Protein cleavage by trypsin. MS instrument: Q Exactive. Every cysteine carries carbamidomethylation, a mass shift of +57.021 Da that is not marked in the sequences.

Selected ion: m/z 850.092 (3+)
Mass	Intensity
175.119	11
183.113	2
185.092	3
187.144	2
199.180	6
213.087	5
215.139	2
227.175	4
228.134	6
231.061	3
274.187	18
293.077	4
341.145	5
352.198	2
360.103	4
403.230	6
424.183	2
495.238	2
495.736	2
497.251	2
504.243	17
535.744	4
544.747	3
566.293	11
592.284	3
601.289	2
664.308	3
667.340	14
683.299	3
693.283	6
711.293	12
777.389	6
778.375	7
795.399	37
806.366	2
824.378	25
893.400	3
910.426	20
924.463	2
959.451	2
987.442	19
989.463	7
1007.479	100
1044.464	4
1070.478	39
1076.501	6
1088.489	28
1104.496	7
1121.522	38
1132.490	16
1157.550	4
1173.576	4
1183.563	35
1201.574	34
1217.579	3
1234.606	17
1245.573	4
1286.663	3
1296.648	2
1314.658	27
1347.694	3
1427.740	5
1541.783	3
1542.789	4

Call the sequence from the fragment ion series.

Neutral mass 2547.254 Da (precursor m/z 850.092, 3+).

y series from the C-terminal end, starting value H2O + H+ (19.018):
y1 175.119: +156.101 = R
y2 274.187: +99.068 = V
y3 403.230: +129.043 = E
y4 566.293: +163.063 = Y
y5 667.340: +101.047 = T
y6 795.399: +128.059 = Q
y7 910.426: +115.027 = D
y8 1007.479: +97.053 = P
y9 1121.522: +114.043 = N
y10 1234.606: +113.084 = L/I
y11 1347.694: +113.088 = L/I
MH+ exceeds the last y ion by 1200.57, corresponding to a gap, not read here

From the N-terminus, the b series, with one proton (1.007) as its origin:
b2 231.061: +230.054 = a mass that would fit D + D
b3 360.103: +129.042 = E
b 711.293: +351.190 = a gap, not read here
b 824.378: +113.085 = L/I
b 987.442: +163.064 = Y
b 1088.489: +101.047 = T
b 1201.574: +113.085 = L/I
b 1314.658: +113.084 = L/I
b 1427.740: +113.082 = L/I
b 1541.783: +114.043 = N

Sequence with mass gaps: [gap 230.054]E[gap 351.190]LYTLLLNPDQTYEVR. Mass does not tell L from I, so L stands for either.

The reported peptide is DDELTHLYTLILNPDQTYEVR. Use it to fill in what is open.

DD accounts for the 230.054 gap (calc. 230.054).
LTH accounts for the 351.190 gap (calc. 351.191).
Total: 2547.249 Da calculated, 2547.254 Da from the precursor.

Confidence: 0.99
Fragment assignments:
ion	m/z
y1	175.119
y2	274.187
y3	403.230
y4	566.293
y5	667.340
y6	795.399
y7	910.426
y8	1007.479
y8^2	504.243
y9	1121.522
y10	1234.606
y11	1347.694
b2	231.061
b3	360.103
b6	711.293
b7	824.378
b8	987.442
b9	1088.489
b9^2	544.747
b10	1201.574
b10^2	601.289
b11	1314.658
b12	1427.740
b13	1541.783
y6-H2O	777.389
y6-NH3	778.375
y7-NH3	893.400
y8-H2O	989.463
y8-H2O^2	495.238
y9-NH3	1104.496
y10-NH3	1217.579
b6-H2O	693.283
b7-H2O	806.366
b9-H2O	1070.478
b9-H2O^2	535.744
b10-H2O	1183.563
b10-H2O^2	592.284
b11-H2O	1296.648
a6	683.299
a8	959.451
a10	1173.576
a11	1286.663
PD-CO internal	185.092
LT-CO internal	187.144
LI-CO internal	199.180
PD internal	213.087
LT internal	215.139
LI internal	227.175
LN internal	228.134
PDQ internal	341.145
LTH internal	352.198
y8-H2O^2 13C	495.736
b13 13C	1542.789